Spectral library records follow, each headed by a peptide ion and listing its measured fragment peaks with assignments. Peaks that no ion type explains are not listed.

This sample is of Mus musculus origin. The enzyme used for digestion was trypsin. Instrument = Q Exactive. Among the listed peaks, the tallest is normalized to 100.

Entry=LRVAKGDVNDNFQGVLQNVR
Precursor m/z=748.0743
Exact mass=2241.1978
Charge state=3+
388.231[3] y3+
440.298[5] b4+
477.280[3] b9++
516.290[9] y4+
534.794[13] b10++
583.303[6] b11-NH3++
591.815[6] b11++
629.374[28] y5+
656.343[6] b12-H2O++
665.348[9] b12++
720.868[4] b13-NH3++
722.424[3] b7-H2O+
728.442[12] y6+
740.445[19] b7+
768.439[5] y7-NH3+
785.464[100] y7+
839.510[6] b8+
896.498[26] y8-NH3+
913.522[71] y8+
953.554[10] b9+
1025.552[4] b19-H2O++
1043.559[4] y9-NH3+
1051.552[7] b10-NH3+
1060.590[37] y9+
1068.582[21] b10+
1157.598[5] y10-NH3+
1165.598[17] b11-NH3+
1174.630[25] y10+
1182.623[18] b11+
1289.659[13] y11+
1301.690[16] a12+
1311.670[3] b12-H2O+
1329.688[11] b12+
1403.694[8] y12+
Posterior probability: 99%